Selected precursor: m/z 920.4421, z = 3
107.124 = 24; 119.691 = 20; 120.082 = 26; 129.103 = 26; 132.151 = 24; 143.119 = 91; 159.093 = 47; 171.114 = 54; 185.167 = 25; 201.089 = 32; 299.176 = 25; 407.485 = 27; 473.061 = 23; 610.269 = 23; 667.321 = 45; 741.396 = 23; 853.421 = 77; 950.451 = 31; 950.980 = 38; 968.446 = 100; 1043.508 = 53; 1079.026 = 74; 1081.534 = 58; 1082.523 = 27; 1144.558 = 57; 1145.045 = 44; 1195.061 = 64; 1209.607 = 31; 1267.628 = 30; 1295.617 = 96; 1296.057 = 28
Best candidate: GIAETMAWYRANGAWLDSVNSGAYR
Match confidence: 0.90
PTMs: none
Precursor mass error: +4.4 ppm
Intensity explained: 58%
Backbone bonds with an ion: 10 of 24
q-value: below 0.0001
Order taken from the database: G1-I2, A3-E4, W8-A14, S18-V19, N20-R25
Assigned peaks:
y9: 968.446
a2: 143.119
y8: 853.421
y19²⁺: 1079.026
y21²⁺: 1195.061
y10: 1081.534
y20²⁺: 1144.558
b2: 171.114
y18²⁺: 1043.508
imm W: 159.093
y6: 667.321
AE internal: 201.089
y11: 1267.628

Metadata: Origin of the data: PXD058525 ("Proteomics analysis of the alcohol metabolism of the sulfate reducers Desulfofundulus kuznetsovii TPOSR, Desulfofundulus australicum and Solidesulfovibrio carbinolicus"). The sample: material: cells; genotype: wild type; treatment: electron donor: ethanol; dose: 20 mM; medium: sulfate basal medium with cobalt and vitamin B12; time: mid-exponential phase. Protein cleavage by trypsin. Instrument: Orbitrap Exploris 480 (fragmentation by HCD).